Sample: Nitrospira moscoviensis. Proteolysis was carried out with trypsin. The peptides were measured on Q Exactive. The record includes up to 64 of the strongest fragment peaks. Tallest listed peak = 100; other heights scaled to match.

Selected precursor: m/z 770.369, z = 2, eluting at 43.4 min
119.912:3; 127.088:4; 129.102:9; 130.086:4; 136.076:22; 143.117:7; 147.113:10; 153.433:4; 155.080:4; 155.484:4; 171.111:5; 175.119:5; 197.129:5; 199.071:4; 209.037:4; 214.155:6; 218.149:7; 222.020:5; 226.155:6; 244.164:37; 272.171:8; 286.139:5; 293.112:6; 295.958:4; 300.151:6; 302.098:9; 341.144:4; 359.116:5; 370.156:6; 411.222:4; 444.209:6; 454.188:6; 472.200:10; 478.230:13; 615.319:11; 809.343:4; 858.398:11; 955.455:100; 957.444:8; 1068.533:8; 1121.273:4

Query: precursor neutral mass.
Neutral mass = 2 × (m/z − 1.00728) = 1538.723 Da.

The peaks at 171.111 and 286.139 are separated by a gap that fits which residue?
Gap of 115.028 observed, consistent with residue mass 115.027 for aspartate (D).

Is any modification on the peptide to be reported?
No reportable modification.

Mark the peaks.
143.12  a2
155.08  PG internal
171.11  b2
175.12  y1
272.17  y2
286.14  b3
302.10  DGE internal
341.14  PGGE internal
444.21  a5
454.19  b5-H2O
472.20  b5
478.23  y11(2+)
615.32  y7
858.40  y10
955.46  y11
1068.53  y12

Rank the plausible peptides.
1. GLDGELPGGESGGAAPR - confident, 99%

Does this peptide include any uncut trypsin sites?
There are none.

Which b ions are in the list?
b2, b3 and b5.